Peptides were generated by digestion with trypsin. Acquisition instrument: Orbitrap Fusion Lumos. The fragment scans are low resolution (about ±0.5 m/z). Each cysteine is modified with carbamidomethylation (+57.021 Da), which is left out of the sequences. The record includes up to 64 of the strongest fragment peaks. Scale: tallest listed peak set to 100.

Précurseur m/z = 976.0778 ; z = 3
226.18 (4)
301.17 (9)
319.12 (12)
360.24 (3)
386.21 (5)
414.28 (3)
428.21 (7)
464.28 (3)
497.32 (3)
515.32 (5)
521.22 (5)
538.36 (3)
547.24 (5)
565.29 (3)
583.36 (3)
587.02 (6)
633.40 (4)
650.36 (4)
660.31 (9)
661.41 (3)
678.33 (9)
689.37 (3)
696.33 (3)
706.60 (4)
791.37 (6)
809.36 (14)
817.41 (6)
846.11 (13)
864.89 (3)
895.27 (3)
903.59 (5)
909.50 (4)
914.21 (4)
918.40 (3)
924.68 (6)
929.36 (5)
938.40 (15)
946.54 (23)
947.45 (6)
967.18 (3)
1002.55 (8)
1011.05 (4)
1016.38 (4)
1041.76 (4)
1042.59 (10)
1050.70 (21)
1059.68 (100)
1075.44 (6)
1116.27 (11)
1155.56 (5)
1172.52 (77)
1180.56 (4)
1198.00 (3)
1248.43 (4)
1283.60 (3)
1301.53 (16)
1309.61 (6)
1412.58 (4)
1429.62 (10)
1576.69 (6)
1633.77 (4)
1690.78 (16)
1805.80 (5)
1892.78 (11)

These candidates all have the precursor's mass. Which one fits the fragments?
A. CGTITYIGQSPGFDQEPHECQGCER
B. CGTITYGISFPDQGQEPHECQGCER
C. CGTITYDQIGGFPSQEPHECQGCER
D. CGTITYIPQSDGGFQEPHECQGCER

Candidate D. Compare the matched b and y ions: 18 for A, 18 for B, 17 for C and 26 for D.

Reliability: 99%
Peak assignments: {"301.17": "b3-H2O", "319.12": "b3", "414.28": "b4-H2O", "464.28": "y3", "515.32": "b5-H2O", "521.22": "y4", "538.36": "y8(2+)", "587.02": "y9(2+)", "678.33": "b6-H2O", "696.33": "b6", "809.36": "y6", "817.41": "y13(2+)", "846.11": "y14(2+)", "903.59": "y15(2+)", "938.40": "y7", "1011.05": "y17(2+)", "1050.70": "b19-H2O(2+) or y18-H2O(2+)", "1059.68": "b19(2+) or y18(2+)", "1075.44": "y8", "1116.27": "y19(2+)", "1155.56": "y9-NH3", "1172.52": "y9", "1283.60": "y10-H2O", "1301.53": "y10", "1412.58": "y11-NH3", "1429.62": "y11", "1576.69": "y12", "1633.77": "y13", "1690.78": "y14", "1805.80": "y15", "1892.78": "y16"}